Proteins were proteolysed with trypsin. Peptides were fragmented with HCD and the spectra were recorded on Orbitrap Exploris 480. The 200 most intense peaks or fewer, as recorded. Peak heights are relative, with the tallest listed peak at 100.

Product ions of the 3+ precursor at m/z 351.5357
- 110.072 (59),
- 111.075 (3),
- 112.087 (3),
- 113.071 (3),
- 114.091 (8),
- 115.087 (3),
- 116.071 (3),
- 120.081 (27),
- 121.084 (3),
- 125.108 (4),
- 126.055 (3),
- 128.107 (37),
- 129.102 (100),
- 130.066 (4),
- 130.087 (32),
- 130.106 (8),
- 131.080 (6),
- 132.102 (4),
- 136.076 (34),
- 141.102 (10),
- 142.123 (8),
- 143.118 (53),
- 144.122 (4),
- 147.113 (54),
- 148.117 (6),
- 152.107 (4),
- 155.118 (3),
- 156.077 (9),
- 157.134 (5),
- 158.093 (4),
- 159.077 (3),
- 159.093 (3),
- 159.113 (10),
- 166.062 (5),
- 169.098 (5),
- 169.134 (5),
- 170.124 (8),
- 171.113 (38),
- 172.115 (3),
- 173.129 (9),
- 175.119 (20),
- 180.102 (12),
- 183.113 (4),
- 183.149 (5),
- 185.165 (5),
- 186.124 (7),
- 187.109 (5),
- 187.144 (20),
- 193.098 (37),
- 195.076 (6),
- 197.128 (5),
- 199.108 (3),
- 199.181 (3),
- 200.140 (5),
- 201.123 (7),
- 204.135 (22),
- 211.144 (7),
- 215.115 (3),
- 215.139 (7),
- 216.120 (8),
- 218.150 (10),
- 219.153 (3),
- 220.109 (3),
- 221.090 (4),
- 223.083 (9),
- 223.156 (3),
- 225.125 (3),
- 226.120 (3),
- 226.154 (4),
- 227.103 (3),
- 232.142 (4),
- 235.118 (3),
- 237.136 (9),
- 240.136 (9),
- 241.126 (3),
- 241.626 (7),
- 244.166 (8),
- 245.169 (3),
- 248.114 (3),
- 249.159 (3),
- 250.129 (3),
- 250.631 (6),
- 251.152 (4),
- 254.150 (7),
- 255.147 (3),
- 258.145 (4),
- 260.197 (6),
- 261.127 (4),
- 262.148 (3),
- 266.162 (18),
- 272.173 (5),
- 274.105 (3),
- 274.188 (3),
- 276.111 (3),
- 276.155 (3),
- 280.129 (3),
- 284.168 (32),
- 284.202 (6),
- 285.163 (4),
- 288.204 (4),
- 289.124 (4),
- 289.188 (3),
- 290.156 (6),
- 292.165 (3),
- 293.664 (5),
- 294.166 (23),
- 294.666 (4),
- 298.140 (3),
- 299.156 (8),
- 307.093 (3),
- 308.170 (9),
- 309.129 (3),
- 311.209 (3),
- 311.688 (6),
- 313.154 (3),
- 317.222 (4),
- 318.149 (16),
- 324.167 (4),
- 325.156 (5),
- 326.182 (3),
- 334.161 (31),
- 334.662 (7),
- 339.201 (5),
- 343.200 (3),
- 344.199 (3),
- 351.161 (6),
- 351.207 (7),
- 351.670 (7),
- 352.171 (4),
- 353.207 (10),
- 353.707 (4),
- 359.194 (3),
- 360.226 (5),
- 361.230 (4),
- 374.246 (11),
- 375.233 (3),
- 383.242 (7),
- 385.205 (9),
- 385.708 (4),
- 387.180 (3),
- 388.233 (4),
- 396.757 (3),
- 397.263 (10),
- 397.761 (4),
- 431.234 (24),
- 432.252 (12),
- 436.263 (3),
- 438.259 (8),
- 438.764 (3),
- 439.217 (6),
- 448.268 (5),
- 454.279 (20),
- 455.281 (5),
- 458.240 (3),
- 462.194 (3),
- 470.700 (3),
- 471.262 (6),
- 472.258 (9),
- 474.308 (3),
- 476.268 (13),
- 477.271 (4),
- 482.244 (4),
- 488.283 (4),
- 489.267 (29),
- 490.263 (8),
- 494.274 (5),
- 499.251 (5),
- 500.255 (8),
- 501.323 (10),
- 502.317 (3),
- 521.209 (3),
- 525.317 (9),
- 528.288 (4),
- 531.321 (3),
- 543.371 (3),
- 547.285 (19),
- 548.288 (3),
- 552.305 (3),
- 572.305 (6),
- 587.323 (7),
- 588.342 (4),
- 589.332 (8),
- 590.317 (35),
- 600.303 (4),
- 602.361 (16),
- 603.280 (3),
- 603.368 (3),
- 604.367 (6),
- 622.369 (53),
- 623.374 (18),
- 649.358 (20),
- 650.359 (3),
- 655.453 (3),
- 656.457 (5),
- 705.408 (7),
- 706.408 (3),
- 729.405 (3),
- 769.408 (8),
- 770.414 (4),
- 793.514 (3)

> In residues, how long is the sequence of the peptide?
10 residues.

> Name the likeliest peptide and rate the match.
{"IGIM(+15.99)PAAVHK": "confident"}

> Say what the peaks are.
immonium H at 110.072 | immonium H isotope at 111.075 | y1-H2O at 129.102 | y1-NH3 at 130.087 | y1-H2O isotope at 130.106 | a2 at 143.118 | a2 isotope at 144.122 | y1 at 147.113 | y1 isotope at 148.117 | b2 at 171.113 | b2 isotope at 172.115 | internal PAA at 240.136 | y2-H2O at 266.162 | internal AVH at 308.170 | y6++ at 311.688 | internal GIM(+15.99) at 318.149 | internal PAAV at 339.201 | y7-CH4SO++ at 353.207 | y7-CH4SO++ isotope at 353.707 | y3 at 383.242 | y7++ at 385.205 | y7++ isotope at 385.708 | b4 at 431.234 | y4 at 454.279 | y4 isotope at 455.281 | y5 at 525.317 | b5 at 528.288 | y6 at 622.369 | y6 isotope at 623.374 | y7-CH4SO at 705.408 | y7-CH4SO isotope at 706.408 | y7 at 769.408 | y7 isotope at 770.414